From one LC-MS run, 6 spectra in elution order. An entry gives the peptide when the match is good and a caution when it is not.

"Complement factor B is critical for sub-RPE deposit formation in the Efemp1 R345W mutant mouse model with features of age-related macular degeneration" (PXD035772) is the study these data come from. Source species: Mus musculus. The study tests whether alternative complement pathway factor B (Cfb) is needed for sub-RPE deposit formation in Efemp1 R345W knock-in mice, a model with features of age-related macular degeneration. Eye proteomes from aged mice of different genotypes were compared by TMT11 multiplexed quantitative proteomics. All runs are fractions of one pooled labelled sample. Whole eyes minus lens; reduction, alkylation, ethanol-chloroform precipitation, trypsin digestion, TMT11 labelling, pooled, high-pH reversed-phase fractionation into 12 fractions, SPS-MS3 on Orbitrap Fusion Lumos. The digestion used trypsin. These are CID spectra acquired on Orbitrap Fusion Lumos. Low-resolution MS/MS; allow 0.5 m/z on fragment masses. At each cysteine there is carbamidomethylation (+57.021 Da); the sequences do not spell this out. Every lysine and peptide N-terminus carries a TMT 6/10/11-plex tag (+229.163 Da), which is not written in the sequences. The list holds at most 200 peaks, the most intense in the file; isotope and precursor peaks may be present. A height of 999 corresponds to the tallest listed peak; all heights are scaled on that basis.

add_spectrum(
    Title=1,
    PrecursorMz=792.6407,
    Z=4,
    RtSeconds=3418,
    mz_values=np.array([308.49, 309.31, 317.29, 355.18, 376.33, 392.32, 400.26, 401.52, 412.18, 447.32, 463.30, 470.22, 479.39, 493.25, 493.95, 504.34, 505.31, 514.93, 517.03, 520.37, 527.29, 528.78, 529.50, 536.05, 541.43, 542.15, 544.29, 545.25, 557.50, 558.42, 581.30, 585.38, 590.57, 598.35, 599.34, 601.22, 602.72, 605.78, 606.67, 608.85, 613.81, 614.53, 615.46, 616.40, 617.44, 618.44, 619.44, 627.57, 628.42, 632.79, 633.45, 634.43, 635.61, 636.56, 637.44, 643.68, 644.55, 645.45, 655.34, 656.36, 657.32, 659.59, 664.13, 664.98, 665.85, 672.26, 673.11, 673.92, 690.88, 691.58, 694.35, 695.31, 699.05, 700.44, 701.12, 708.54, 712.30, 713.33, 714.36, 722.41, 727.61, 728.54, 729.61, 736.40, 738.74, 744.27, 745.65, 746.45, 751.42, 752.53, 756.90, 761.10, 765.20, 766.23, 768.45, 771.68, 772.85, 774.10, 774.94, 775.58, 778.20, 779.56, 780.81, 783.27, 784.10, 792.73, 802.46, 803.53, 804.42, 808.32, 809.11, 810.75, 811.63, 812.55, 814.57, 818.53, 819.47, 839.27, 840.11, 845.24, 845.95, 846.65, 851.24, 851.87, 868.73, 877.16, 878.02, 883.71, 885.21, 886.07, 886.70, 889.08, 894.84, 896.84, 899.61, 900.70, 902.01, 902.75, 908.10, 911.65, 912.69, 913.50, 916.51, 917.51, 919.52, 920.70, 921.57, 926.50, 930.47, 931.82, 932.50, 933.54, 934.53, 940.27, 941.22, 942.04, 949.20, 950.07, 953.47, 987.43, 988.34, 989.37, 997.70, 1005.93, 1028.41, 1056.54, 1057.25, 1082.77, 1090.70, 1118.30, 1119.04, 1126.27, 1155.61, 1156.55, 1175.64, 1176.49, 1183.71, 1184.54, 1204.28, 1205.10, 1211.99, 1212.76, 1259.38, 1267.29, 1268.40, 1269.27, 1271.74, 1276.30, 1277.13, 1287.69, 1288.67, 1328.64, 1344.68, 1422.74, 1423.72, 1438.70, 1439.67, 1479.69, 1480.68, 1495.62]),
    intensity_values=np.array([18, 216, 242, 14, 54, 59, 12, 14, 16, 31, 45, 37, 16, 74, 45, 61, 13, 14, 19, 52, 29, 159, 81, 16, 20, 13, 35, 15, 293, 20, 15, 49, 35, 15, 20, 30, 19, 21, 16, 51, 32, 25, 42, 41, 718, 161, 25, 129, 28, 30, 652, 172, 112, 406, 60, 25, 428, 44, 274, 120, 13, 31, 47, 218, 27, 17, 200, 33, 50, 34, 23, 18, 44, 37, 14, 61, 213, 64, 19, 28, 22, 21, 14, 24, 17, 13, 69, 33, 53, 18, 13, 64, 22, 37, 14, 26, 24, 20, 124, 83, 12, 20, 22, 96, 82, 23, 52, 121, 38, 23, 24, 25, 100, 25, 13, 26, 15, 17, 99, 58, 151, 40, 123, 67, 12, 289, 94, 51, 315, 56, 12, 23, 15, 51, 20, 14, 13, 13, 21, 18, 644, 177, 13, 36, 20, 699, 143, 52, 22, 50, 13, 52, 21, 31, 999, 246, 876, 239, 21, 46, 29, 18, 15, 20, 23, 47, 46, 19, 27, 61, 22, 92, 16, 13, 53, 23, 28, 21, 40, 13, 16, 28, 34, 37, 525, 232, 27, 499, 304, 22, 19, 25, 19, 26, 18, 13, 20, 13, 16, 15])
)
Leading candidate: unidentified

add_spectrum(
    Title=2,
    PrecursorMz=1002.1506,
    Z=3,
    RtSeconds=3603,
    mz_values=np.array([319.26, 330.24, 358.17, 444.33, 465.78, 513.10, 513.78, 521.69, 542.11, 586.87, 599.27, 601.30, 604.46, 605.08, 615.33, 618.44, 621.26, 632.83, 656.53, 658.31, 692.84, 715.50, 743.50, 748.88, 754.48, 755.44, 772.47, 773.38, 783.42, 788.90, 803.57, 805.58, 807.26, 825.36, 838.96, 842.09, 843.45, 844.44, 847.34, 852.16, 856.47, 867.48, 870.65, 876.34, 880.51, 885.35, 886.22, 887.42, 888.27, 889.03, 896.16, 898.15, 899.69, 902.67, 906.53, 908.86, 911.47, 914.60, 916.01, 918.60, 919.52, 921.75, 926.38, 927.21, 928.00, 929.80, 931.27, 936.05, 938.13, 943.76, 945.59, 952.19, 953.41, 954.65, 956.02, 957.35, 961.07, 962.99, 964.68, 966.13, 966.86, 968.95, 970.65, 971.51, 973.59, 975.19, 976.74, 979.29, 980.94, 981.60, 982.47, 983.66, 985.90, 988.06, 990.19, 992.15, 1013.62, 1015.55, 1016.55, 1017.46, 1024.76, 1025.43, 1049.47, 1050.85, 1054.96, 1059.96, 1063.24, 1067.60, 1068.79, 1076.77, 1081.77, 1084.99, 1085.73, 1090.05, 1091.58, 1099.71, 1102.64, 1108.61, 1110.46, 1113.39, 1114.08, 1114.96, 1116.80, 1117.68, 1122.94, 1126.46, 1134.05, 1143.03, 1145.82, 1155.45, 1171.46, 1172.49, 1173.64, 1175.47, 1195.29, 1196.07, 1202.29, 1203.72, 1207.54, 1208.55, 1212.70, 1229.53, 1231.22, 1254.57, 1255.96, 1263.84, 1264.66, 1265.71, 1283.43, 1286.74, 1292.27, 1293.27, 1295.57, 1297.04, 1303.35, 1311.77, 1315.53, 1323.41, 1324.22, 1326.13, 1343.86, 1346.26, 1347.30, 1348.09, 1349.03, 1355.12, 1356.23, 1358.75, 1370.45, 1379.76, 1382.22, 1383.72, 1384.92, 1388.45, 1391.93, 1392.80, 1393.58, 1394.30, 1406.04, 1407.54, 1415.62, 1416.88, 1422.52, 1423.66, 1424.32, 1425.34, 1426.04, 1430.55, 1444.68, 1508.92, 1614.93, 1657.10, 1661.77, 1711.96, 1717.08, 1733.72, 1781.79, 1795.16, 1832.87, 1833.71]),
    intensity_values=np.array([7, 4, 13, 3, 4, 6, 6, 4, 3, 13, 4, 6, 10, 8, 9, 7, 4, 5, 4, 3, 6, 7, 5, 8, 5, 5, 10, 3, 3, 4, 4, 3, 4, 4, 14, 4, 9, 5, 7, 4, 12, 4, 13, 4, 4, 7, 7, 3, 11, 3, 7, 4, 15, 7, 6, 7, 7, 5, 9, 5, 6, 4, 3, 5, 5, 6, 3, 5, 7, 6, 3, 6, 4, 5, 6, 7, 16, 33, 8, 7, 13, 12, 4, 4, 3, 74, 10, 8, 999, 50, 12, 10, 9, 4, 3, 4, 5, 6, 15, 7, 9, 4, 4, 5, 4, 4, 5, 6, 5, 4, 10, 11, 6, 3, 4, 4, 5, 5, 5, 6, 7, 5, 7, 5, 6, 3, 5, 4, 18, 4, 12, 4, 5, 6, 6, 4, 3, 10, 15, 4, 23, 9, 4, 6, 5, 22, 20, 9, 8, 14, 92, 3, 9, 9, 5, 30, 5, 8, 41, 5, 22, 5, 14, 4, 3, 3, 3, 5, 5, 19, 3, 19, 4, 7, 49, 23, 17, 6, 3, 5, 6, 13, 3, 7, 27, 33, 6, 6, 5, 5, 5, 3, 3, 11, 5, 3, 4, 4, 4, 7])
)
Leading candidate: unassigned

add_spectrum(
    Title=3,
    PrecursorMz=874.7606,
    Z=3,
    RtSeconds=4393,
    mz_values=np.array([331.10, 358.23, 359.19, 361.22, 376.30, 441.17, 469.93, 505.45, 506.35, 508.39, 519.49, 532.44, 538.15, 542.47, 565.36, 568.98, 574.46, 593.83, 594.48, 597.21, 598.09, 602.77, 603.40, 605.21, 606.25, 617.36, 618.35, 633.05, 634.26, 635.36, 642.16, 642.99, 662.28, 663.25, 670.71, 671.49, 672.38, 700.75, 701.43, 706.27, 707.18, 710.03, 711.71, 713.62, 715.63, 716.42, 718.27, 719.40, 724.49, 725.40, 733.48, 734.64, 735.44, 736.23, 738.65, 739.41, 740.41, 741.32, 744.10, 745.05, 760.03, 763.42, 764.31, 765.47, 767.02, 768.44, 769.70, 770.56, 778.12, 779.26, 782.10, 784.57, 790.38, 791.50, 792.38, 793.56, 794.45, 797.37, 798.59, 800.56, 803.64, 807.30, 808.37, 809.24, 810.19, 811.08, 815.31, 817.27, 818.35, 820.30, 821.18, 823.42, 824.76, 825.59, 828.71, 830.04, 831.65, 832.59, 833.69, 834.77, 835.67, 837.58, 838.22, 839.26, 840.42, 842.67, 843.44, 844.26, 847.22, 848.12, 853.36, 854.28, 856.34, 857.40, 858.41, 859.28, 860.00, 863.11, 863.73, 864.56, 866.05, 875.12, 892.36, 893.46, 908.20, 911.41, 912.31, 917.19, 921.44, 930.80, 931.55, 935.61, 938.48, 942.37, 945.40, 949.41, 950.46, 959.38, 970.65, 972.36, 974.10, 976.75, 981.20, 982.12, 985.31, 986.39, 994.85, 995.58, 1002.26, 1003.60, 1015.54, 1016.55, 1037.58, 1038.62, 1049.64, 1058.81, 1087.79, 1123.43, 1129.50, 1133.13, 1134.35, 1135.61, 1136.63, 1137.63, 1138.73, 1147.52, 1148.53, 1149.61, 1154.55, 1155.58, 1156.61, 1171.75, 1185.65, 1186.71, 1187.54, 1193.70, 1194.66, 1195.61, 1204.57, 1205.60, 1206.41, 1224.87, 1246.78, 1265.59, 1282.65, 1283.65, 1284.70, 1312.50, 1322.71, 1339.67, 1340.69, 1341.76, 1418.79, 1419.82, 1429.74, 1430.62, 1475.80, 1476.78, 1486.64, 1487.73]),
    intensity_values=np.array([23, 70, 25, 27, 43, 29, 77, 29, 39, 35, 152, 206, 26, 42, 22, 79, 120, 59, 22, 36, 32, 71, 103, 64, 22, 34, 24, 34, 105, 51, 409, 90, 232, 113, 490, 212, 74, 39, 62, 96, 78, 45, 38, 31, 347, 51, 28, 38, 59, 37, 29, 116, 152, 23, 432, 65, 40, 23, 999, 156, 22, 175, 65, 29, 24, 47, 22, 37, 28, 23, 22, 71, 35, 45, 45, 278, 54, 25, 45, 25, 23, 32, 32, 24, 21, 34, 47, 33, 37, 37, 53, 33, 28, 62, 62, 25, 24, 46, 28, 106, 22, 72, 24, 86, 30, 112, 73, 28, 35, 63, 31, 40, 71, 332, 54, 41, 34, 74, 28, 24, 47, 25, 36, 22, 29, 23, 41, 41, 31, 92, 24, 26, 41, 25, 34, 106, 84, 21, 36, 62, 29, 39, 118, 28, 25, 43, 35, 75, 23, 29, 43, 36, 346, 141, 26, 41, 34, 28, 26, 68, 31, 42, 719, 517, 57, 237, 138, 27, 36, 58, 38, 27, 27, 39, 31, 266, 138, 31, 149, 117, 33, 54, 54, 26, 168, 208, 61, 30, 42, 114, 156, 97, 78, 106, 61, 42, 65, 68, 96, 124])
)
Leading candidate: TGP(ox)P(ox)GPP(ox)GVVGPQGPTGETGPM(ox)GER
P(correct): 0.40
Close rivals: TGP(ox)P(ox)GPP(ox)GVVGPQGPTGETGP(ox)MGER (0.20); TGPP(ox)GP(ox)P(ox)GVVGPQGPTGETGPM(ox)GER (0.05)
Peak labels, assuming the first: 361.22 y3; 519.49 b9++; 574.46 y11++; 662.28 y6; 663.25 y6 isotope; 715.63 y14++; 738.65 b14++; 744.10 y15++; 763.42 y7; 764.31 y7 isotope; 768.44 b6; 793.56 y16++; 930.80 b18++; 938.48 b8; 949.41 y9; 981.20 b19++; 1037.58 b9; 1038.62 b9 isotope; 1136.63 b10; 1137.63 b10 isotope; 1147.52 y11; 1148.53 y11 isotope; 1193.70 b11; 1194.66 b11 isotope; 1204.57 y12; 1205.60 y12 isotope; 1418.79 b13; 1429.74 y14; 1430.62 y14 isotope; 1475.80 b14; 1476.78 b14 isotope; 1486.64 y15

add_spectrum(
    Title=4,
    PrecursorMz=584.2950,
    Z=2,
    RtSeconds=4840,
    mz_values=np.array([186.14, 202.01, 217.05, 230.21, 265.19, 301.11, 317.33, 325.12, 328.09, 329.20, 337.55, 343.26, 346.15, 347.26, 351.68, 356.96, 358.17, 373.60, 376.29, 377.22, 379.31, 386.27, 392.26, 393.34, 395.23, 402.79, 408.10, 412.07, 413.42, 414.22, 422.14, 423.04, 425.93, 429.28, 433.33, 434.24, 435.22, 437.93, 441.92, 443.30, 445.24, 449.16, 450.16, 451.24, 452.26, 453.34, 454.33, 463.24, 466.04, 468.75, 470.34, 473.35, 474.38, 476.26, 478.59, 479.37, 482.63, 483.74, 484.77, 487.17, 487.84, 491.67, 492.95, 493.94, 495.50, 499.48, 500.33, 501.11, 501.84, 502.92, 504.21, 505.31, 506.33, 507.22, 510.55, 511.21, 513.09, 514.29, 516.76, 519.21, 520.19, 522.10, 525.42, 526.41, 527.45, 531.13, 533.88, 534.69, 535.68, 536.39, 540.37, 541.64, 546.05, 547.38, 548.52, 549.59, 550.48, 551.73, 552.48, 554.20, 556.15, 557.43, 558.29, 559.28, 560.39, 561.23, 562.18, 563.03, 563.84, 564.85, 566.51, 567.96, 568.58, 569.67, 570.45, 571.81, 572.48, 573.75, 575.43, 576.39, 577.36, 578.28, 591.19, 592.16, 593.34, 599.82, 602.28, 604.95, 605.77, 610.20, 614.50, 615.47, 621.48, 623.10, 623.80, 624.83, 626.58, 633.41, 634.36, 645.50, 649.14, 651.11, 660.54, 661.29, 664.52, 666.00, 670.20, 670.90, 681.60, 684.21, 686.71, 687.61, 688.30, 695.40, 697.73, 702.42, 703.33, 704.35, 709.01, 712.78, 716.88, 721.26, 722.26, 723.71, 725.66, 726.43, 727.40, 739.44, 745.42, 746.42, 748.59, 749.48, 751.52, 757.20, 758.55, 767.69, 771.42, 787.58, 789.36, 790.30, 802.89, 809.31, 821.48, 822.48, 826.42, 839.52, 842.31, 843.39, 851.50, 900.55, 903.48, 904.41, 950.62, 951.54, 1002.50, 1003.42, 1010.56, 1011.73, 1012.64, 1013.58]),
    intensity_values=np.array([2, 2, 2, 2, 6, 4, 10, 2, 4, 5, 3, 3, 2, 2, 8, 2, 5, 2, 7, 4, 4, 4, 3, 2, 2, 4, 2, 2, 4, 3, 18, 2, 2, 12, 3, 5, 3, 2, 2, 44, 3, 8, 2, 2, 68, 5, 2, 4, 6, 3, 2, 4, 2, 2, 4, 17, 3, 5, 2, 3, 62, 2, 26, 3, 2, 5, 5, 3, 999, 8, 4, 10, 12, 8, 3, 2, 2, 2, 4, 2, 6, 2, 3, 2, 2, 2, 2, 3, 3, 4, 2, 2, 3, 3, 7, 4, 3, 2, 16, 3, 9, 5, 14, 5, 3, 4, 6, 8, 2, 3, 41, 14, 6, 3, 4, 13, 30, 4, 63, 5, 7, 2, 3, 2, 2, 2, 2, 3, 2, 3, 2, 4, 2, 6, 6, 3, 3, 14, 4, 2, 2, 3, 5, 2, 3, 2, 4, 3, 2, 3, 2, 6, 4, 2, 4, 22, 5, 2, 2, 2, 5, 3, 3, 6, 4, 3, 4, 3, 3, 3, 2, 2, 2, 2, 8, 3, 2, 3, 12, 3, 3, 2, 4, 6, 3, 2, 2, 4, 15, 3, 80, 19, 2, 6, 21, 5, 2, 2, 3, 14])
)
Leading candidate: AGAEGSSNVF
P(correct): 0.90
Peak labels: 575.43 precursor-H2O++; 702.42 b6; 703.33 b6 isotope; 903.48 b8; 904.41 b8 isotope; 1002.50 b9; 1003.42 b9 isotope

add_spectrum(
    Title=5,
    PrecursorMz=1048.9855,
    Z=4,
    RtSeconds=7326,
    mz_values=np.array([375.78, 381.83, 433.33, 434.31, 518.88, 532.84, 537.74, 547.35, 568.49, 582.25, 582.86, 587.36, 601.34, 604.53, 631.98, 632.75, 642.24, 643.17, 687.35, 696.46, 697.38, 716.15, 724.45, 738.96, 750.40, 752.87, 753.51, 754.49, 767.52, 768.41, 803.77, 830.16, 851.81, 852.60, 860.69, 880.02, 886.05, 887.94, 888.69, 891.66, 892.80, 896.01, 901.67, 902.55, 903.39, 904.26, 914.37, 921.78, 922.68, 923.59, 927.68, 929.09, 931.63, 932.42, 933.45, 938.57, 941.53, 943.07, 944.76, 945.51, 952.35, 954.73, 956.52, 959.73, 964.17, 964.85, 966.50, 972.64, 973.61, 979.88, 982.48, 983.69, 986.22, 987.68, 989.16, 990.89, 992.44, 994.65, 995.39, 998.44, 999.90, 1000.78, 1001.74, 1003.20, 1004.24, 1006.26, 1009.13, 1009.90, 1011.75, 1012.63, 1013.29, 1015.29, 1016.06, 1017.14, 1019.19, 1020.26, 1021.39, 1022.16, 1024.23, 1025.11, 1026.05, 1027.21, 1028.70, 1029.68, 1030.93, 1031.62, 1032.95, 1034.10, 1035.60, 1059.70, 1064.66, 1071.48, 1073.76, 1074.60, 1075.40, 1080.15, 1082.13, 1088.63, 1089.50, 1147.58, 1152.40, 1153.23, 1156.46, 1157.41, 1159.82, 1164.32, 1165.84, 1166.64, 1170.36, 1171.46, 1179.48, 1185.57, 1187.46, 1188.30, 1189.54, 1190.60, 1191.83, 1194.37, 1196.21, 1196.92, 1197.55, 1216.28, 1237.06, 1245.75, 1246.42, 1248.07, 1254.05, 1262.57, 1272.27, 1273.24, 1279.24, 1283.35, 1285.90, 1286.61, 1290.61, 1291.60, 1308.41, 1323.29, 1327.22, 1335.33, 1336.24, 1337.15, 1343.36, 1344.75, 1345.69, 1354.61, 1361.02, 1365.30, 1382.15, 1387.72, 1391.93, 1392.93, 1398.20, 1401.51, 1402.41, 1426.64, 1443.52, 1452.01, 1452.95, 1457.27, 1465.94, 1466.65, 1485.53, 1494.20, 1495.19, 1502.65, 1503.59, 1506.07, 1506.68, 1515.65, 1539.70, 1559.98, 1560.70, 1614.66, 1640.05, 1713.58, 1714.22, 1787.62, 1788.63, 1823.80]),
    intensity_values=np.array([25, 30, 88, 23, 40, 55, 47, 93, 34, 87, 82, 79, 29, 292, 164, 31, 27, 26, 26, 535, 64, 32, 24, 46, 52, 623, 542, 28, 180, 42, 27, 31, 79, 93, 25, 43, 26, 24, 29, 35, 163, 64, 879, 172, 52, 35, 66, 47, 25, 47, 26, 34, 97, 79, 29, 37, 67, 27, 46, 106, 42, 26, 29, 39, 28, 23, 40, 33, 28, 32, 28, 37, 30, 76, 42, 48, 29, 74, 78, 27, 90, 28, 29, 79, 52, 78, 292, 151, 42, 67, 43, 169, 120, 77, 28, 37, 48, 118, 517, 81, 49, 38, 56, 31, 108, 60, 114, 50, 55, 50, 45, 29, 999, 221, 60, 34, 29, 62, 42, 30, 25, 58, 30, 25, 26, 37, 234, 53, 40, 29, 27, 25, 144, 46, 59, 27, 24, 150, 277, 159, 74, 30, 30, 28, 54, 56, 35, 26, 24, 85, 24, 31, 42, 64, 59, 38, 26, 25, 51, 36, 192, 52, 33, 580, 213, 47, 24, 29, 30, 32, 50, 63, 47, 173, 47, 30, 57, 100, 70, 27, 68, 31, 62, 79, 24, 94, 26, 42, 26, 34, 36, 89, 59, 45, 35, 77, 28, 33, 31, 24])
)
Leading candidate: RCSETGGSVVELPTVSQEPSGPSDSETDCM(ox)YGNGK as its M+1 isotope
P(correct): 0.98
Peak labels: 433.33 y2; 434.31 y2 isotope; 547.35 y3; 582.25 b9++; 604.53 y4; 631.98 b10++; 696.46 b11++; 752.87 b12++; 767.52 y5; 768.41 y5 isotope; 901.67 b15++; 1009.13 b17++; 1015.29 y17-H2O++; 1024.23 y17++; 1073.76 b18++; 1165.84 b20++; 1189.54 y8; 1190.60 y8 isotope; 1194.37 b21++; 1196.21 y20++; 1290.61 y9; 1291.60 y9 isotope; 1344.75 y23++; 1401.51 y24++; 1452.01 b26++; 1502.65 b27++; 1559.98 b28++

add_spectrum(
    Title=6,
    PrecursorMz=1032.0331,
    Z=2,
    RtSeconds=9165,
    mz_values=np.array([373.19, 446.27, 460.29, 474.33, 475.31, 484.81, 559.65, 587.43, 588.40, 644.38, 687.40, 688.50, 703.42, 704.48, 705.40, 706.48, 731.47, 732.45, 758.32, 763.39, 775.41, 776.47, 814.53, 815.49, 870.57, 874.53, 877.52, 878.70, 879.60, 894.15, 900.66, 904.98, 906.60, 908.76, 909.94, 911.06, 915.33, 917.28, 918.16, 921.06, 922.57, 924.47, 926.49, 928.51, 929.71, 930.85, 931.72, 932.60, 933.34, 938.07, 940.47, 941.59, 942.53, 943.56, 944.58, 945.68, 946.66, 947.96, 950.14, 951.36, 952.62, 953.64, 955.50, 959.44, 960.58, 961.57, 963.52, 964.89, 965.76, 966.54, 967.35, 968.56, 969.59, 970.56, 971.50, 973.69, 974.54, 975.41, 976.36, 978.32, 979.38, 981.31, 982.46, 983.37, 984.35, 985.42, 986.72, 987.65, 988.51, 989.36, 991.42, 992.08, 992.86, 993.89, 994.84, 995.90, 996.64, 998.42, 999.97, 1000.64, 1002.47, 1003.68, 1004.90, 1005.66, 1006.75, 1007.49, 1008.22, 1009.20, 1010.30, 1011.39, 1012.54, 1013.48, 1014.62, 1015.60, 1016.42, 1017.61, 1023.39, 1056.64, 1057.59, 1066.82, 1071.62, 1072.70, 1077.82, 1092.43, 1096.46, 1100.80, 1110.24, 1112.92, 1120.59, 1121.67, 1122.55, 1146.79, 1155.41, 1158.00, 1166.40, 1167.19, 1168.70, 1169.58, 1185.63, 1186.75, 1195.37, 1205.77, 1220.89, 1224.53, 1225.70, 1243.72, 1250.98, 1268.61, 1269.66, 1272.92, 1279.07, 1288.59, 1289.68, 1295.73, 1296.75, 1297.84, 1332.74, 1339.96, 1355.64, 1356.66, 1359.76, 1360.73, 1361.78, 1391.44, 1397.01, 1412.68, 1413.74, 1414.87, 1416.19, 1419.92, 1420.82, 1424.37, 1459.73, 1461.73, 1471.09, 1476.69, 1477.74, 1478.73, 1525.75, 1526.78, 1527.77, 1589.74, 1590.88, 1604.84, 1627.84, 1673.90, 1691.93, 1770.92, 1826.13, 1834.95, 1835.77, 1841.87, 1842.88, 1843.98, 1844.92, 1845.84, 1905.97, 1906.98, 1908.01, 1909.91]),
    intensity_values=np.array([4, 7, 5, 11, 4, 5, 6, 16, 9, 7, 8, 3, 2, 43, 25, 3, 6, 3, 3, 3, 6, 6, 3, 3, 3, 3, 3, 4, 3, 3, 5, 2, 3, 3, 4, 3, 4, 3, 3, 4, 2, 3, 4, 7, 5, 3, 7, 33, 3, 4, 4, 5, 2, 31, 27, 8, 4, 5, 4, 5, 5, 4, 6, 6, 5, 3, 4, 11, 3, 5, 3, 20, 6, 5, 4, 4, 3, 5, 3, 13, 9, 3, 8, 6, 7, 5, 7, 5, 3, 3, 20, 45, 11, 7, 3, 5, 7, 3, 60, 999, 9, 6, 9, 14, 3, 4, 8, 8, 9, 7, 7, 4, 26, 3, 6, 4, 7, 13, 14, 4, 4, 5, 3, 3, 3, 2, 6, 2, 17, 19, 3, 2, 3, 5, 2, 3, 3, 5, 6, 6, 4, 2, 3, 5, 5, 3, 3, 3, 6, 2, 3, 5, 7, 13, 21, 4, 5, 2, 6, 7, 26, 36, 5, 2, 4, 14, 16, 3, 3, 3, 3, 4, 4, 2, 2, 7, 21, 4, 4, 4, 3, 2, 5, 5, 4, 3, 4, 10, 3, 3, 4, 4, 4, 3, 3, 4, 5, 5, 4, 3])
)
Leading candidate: PFLGSM(ox)NQPAAPFSPTR
P(correct): 0.90
Peak labels: 704.48 y6; 705.40 y6 isotope; 943.56 y9; 1359.76 b11